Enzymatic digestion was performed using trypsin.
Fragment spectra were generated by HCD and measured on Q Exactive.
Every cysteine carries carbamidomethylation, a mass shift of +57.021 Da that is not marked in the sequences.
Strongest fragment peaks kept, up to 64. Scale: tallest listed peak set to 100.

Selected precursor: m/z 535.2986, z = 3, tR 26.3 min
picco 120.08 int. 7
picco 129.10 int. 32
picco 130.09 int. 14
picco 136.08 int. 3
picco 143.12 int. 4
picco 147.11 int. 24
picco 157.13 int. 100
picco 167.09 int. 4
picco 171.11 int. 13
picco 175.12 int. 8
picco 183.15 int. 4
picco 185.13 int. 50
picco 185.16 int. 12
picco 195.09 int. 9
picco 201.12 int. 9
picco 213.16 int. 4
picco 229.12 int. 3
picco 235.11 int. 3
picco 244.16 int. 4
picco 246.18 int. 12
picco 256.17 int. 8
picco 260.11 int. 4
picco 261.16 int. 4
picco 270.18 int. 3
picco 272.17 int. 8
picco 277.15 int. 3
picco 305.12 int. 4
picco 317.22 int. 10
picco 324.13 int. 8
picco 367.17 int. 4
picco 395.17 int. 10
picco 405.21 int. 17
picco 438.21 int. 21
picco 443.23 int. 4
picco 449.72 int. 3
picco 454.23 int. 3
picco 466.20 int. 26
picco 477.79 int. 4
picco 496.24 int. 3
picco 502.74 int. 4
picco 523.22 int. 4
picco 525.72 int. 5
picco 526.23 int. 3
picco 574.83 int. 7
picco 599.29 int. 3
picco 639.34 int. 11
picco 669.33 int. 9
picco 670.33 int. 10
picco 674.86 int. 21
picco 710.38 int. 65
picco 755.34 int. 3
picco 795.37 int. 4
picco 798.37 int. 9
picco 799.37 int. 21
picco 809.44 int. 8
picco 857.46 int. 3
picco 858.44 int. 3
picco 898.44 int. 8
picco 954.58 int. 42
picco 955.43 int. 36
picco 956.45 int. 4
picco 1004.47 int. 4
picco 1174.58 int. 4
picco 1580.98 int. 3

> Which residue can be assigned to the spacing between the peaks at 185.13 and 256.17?
Observed 71.04, residue mass 71.04, matched to alanine (A).

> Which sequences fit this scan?
ALAAEGHPLAEQVAVK
Reliability: 99%

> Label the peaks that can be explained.
147.11 is y1 | 246.18 is y2 | 317.22 is y3 | 477.79 is y9^2 | 574.83 is y11^2 | 639.34 is y12^2 | 674.86 is y13^2 | 710.38 is y14^2 | 185.13 is b2 | 256.17 is b3 | 129.10 is y1-H2O | 130.09 is y1-NH3 | 157.13 is a2 | 143.12 is VA-CO internal | 167.09 is GH-CO internal | 171.11 is VA internal | 195.09 is GH internal | 270.18 is VAV internal | 324.13 is EGH internal | 395.17 is AEGH internal